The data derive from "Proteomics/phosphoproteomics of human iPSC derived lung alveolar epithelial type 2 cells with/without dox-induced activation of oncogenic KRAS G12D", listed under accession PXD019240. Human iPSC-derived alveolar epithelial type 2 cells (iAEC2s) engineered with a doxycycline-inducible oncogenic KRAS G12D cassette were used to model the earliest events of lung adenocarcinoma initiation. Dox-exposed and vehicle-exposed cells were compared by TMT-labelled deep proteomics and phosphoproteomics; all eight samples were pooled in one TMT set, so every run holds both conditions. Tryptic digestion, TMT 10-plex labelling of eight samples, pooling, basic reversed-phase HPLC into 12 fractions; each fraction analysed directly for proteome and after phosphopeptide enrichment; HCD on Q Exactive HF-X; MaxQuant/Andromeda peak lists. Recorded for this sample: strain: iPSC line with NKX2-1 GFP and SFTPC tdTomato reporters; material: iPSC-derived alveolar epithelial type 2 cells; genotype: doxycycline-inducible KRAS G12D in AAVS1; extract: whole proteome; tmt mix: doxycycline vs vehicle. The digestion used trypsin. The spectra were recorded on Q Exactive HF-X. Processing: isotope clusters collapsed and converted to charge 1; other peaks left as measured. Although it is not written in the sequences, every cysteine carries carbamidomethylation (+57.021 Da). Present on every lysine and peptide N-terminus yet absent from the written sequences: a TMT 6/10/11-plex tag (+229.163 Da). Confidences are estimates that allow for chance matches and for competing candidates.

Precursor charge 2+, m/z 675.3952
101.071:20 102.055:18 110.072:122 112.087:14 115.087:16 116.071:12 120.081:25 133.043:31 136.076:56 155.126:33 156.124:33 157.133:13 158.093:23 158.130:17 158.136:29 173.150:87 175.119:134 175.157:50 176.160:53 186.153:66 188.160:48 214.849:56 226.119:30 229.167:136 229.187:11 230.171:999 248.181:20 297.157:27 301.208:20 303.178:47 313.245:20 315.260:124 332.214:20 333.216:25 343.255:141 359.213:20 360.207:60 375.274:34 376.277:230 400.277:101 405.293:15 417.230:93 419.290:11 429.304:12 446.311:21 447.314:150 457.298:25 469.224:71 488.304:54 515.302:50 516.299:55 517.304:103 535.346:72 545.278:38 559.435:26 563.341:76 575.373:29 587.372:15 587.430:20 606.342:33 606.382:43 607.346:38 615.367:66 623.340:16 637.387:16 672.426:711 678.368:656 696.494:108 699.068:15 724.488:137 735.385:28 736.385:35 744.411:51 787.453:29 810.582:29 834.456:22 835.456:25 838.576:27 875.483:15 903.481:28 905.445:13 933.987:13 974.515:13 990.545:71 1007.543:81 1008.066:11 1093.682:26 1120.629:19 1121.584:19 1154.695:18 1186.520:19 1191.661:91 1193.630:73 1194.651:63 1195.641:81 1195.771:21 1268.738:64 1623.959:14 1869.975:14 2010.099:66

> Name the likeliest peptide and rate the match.
LGYDPQAK [99%]

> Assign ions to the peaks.
376.277 y1
447.314 y2
575.373 y3
672.426 y4
787.453 y5
1007.543 y7
343.255 b1
400.277 b2
563.341 b3
678.368 b4
903.481 b6
974.515 b7
429.304 y2-H2O
315.260 a1
535.346 a3
875.483 a6
297.157 int. PQA
101.071 immonium Q
136.076 immonium Y
230.171 intact tag

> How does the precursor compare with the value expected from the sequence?
The mass error is +0.1 ppm, as the calculated m/z is 675.3951.

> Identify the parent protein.
WD repeat-containing protein 46 (WDR46, O15213), residues 540 to 547.

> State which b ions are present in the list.
b1, b2, b3, b4, b6 and b7.

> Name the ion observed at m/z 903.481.
The peak at m/z 903.481 is b6: the first 6 residues (LGYDPQ), charge 1+.